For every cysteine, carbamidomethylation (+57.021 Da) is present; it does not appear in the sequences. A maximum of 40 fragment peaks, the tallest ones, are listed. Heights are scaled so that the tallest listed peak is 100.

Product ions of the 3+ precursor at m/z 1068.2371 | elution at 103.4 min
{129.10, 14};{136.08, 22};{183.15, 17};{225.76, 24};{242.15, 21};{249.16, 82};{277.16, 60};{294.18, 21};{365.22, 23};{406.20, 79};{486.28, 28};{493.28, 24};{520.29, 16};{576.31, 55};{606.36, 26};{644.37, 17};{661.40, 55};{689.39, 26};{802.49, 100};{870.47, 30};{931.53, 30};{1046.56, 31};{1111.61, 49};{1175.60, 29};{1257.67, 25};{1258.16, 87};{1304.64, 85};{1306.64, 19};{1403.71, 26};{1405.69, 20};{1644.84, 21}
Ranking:
1. LYELGLPLM[Oxidation]KPSSIIQVEEDEPVLQAFK, 99%
Precursor error: +0.4 ppm; Share of listed intensity explained: 79%; Residues the ladder does not order: L1-Y2, L4-G5, P7-M9, K10-I14, I15-Q16, E19-D20, P22-V23, F27-K28
Interpreted peaks:
294.18 → y2
365.22 → y3
493.28 → y4
606.36 → y5
802.49 → y7
931.53 → y8
1175.60 → y10
1304.64 → y11
1403.71 → y12
1644.84 → y14
1257.67 → y22^2
277.16 → b2
406.20 → b3
576.31 → b5
689.39 → b6
1046.56 → b9
129.10 → y1-H2O
870.47 → y15-H2O^2
249.16 → a2
661.40 → a6
242.15 → int(IQ)
486.28 → int(PLM[Oxidation]K)
136.08 → imm(Y)

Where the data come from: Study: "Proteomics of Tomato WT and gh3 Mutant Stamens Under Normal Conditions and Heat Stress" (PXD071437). The biological source of the sample is Solanum lycopersicum. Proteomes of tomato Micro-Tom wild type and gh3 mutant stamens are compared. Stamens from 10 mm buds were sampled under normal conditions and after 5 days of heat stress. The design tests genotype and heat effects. The sample: strain: Micro-Tom; material: stamens from 10 mm floral buds. The peptides result from digestion with trypsin. Mass spectrometer used: Q Exactive.